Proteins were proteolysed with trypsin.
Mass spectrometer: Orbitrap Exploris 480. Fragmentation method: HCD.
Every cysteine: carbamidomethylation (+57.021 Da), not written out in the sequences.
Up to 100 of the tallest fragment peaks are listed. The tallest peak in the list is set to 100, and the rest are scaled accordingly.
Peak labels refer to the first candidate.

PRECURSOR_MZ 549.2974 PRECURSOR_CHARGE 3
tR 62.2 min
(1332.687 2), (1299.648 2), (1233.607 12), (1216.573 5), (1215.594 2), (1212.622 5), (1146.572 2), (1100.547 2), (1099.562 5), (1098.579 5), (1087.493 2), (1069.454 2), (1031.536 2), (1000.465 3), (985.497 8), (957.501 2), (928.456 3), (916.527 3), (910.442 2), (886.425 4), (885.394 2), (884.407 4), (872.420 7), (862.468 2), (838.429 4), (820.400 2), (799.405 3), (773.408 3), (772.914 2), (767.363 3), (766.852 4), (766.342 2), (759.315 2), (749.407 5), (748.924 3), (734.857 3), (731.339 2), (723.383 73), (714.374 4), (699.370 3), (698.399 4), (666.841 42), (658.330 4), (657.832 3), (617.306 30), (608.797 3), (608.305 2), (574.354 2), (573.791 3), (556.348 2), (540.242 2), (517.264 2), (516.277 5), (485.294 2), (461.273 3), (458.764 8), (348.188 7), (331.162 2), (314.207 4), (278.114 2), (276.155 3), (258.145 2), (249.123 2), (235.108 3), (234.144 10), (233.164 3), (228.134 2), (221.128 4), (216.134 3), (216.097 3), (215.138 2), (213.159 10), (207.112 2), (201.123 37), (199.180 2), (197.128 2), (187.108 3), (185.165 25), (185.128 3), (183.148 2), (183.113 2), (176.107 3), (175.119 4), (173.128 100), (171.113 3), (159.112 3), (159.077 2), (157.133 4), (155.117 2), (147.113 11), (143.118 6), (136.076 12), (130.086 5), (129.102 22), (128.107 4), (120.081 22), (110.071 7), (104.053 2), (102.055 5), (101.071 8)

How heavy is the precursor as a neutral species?
From (m/z − 1.00728) × 3 we get 1644.870 Da.

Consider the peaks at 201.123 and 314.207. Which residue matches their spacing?
Peak-to-peak difference 113.084; matches leucine or isoleucine (L/I), residue mass 113.084.

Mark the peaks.
y(1) (147.11) | y(2) (234.14) | y(3) (348.19) | y(4) (461.27) | y(5) (574.35) | y(8) (916.53) | y(8)²⁺ (458.76) | y(9)²⁺ (516.28) | y(10) (1146.57) | y(10)²⁺ (573.79) | y(11) (1233.61) | y(11)²⁺ (617.31) | y(12)²⁺ (666.84) | y(13)²⁺ (723.38) | y(14)²⁺ (772.91) | b(2) (201.12) | b(3) (314.21) | b(9) (957.50) | y(1)-H2O (129.10) | y(1)-NH3 (130.09) | y(2)-H2O (216.13) | y(3)-NH3 (331.16) | y(5)-H2O (556.35) | y(11)-H2O (1215.59) | y(11)-NH3 (1216.57) | y(11)-H2O²⁺ (608.31) | y(11)-NH3²⁺ (608.80) | y(12)-H2O²⁺ (657.83) | y(12)-NH3²⁺ (658.33) | y(13)-H2O²⁺ (714.37) | b(2)-H2O (183.11) | a(2) (173.13) | internal VS-CO (159.11) | internal VI-CO (185.17) | internal VS (187.11) | internal VI (213.16) | internal LN (228.13)

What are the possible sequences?
TVIVSDDARDILNSK 0.99